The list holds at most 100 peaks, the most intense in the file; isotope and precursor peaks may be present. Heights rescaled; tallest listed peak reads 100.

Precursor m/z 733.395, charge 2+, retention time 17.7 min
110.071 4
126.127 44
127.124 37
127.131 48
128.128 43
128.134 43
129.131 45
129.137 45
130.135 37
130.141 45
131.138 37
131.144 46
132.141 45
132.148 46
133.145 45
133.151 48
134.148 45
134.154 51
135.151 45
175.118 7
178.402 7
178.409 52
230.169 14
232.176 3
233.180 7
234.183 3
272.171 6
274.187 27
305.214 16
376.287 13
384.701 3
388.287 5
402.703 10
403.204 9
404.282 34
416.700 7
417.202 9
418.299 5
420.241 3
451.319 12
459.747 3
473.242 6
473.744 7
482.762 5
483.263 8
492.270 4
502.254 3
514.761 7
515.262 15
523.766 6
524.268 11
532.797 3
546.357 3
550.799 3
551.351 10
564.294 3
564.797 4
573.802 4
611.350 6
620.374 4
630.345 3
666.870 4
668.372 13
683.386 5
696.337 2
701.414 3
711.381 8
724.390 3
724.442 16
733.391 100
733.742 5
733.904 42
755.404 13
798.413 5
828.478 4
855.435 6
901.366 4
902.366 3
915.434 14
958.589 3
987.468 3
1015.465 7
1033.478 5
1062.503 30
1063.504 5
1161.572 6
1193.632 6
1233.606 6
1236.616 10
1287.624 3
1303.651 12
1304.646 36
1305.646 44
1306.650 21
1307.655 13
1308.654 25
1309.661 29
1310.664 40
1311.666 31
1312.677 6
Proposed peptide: (+304.21)-VFC(+57.02)SGC(+57.02)K(+304.21)
Estimated probability: 0.99
Mods: a TMTpro tag on the N-terminus, carbamidomethylation on C3, carbamidomethylation on C6 and a TMTpro tag on K7
Formula: C51[13C]14H106N12[15N]4O17S2
Monoisotopic mass: 1464.7714 Da
Explained intensity: 62%
Source protein: Zinc finger MYM-type protein 6 (ZMYM6, O95789)
Protein positions: 90-96
Protein's organism: Homo sapiens
Order taken from the database: none
Assignments:
451.32	y1 +K(+304.21)
611.35	y2 +C(+57.02)
668.37	y3 +G
755.40	y4 +S
915.43	y5 +C(+57.02)
1062.50	y6 +F
404.28	b1 +(+304.21)-V
551.35	b2 +F
711.38	b3 +C(+57.02)
798.41	b4 +S
855.44	b5 +G
1015.47	b6 +C(+57.02)
376.29	a1
683.39	a3
987.47	a6
724.39	p-18^2
733.39	p^2
305.21	cleaved tag
126.13	reporter ion
127.12	reporter ion
127.13	reporter ion
128.13	reporter ion
128.13	reporter ion
129.13	reporter ion
129.14	reporter ion
130.14	reporter ion
130.14	reporter ion
131.14	reporter ion
131.14	reporter ion
132.14	reporter ion
132.15	reporter ion
133.15	reporter ion
133.15	reporter ion
134.15	reporter ion
134.15	reporter ion
135.15	reporter ion
1063.50	y6 iso1

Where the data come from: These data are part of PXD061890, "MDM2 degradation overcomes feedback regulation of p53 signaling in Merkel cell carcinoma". Species: Homo sapiens. Proteolytic enzyme: trypsin. Recorded with HCD fragmentation (instrument: Orbitrap Fusion Lumos).